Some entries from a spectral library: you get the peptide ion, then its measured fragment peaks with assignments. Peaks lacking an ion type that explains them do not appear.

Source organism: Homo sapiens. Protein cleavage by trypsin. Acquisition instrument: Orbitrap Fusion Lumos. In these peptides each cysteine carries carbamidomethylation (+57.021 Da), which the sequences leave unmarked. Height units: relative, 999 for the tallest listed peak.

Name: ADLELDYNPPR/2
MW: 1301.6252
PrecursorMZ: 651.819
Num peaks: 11
102.055 233 imm. E
136.076 841 imm. Y
175.120 469 y1+
272.173 218 y2+
300.156 422 b3+
369.226 656 y3+
429.199 248 b4+
483.266 247 y4+
761.360 917 y6+
874.444 999 y7+
1003.487 623 y8+
Assignment confidence: secure